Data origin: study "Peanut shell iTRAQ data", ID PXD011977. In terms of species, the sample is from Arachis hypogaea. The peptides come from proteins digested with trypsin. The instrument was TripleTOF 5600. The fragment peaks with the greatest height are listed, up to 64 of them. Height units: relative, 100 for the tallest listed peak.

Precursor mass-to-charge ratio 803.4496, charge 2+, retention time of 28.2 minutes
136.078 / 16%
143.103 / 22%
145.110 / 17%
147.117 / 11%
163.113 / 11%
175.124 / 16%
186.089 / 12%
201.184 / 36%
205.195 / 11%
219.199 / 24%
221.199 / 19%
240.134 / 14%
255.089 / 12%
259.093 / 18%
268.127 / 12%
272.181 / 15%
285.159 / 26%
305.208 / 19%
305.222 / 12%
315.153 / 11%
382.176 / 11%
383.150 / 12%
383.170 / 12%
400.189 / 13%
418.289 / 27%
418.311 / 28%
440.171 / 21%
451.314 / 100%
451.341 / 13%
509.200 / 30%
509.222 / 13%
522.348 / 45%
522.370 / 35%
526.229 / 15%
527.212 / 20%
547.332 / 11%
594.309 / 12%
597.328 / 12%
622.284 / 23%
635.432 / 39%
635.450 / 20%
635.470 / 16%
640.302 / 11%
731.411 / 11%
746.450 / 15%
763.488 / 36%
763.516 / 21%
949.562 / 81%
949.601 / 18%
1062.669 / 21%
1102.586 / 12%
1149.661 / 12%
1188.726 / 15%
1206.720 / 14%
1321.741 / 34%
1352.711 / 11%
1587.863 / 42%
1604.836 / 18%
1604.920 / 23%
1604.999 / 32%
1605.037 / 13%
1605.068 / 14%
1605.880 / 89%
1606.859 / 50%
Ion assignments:
- 451.314: y1
- 522.348: y2
- 635.432: y3
- 763.488: y4
- 949.562: y5
- 1062.669: y6
- 1206.720: y8
- 1321.741: y9
- 186.089: b2
- 285.159: b3
- 400.189: b4
- 1188.726: y8-18
- 268.127: b3-17
- 382.176: b4-18
- 383.150: b4-17
- 440.171: b5-17
- 526.229: b6-18
- 527.212: b6-17
- 640.302: b7-17
- 1605.880: p
Suggested sequence: QGVDGSIWQLAK(+304.21)
Probability correct: 0.99
Close rivals: none found
PTMs: an iTRAQ 8-plex tag on K12; Chemical formula: C65[13C]7H116N19[15N]O21; Precursor error: +1.1 ppm; Bonds covered: 9 of 11; Measured neutral mass: 1604.885 Da; Order not shown by the fragments: Q1-G2, G5-S6